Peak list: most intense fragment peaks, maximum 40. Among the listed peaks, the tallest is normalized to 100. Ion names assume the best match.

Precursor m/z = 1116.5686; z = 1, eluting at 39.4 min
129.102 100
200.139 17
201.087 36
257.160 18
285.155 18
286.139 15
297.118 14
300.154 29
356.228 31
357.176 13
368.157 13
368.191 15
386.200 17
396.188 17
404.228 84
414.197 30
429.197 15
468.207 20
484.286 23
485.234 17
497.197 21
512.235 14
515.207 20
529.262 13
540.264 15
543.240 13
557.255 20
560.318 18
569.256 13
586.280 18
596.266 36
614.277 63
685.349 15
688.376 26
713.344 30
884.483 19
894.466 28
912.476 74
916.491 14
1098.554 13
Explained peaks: int. KA = 200.139; b2 = 201.087; int. GAGV = 285.155; int. VEG = 286.139; b3 = 300.154; int. AGVK = 356.228; int. VEGA = 357.176; y3 = 404.228; b4 = 429.197; b5-18 = 468.207; a6 = 529.262; b6 = 557.255; y5 = 560.318; a7 = 586.280; b7-18 = 596.266; b7 = 614.277; a8 = 685.349; y7 = 688.376; b8 = 713.344; a10 = 884.483; b10-18 = 894.466; b10 = 912.476; y9 = 916.491; p-18 = 1098.554
Top hit: AEVEGAGVKAW
Match confidence: confident, 99%
Formula: C50H77N13O16
Precursor error: +0.2 ppm
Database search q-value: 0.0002
Protein match: Arrestin domain-containing protein 1 (ARRDC1, Q8N5I2)
Position in protein: 223-233
Observed mass: 1115.561 Da
Order taken from the database: A1-E2, G5-A6, K9-A10

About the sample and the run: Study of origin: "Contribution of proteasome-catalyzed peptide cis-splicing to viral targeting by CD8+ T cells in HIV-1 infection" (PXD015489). The sample originates from Homo sapiens. Sample conditions: strain: C8166; material: T cell line cells; treatment: uninfected; extract: HLA class I-bound peptides (W6/32 immunoprecipitation). No protease was used to prepare these peptides. Acquisition was done on Orbitrap Fusion Lumos.